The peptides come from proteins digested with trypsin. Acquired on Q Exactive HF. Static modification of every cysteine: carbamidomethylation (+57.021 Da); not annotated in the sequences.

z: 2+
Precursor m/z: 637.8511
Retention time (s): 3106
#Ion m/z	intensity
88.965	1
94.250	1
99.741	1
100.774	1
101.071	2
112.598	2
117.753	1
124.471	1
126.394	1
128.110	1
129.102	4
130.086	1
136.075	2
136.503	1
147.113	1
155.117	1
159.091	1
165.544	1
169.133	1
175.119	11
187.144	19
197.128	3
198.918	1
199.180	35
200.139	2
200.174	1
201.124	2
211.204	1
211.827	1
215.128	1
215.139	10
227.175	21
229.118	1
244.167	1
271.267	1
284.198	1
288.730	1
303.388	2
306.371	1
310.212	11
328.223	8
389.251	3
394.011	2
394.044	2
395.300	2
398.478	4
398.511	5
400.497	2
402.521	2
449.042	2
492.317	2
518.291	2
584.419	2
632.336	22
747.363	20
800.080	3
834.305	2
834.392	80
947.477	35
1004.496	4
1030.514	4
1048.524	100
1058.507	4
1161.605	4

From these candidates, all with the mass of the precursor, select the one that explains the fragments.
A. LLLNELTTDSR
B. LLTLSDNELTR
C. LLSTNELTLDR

Selected: B, LLTLSDNELTR. b and y ions matched to peaks: 4 for A, 11 for B and 4 for C.

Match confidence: near certain, 99%
Interpreted peaks:
175.12,y1
389.25,y3
518.29,y4
632.34,y5
747.36,y6
834.39,y7
947.48,y8
1048.52,y9
1161.61,y10
227.18,b2
328.22,b3
1030.51,y9-H2O
310.21,b3-H2O
199.18,a2
187.14,internal LT-CO
197.13,internal LT-H2O
201.12,internal LS
215.14,internal LT